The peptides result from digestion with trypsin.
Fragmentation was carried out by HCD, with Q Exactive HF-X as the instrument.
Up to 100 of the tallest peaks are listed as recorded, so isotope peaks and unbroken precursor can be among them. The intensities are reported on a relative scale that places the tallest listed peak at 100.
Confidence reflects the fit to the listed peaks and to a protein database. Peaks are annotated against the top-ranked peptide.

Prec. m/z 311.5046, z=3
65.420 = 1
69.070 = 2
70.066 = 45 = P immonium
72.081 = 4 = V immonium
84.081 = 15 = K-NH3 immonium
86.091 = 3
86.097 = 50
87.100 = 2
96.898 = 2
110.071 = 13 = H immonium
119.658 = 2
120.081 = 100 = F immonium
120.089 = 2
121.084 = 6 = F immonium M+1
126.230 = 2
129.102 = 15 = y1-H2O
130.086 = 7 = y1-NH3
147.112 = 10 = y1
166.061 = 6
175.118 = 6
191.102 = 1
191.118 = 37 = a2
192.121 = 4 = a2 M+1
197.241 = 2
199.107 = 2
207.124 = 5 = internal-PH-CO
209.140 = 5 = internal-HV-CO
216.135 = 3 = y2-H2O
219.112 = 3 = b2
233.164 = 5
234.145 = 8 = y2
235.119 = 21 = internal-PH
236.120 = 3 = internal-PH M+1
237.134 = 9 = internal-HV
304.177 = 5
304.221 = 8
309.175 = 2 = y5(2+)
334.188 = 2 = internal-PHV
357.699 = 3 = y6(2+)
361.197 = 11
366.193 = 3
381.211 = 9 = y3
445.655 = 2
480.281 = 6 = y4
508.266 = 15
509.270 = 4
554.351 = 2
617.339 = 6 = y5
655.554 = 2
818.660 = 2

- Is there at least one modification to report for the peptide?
  Negative.

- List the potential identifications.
  AFPHVFSK, 99%

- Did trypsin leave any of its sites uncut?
  Zero.

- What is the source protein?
  Cytochrome b-c1 complex subunit 8 (UQCRQ, F7FA82, Callithrix jacchus), residues 26 to 33.

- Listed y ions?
  y1, y2, y3, y4, y5 and y6.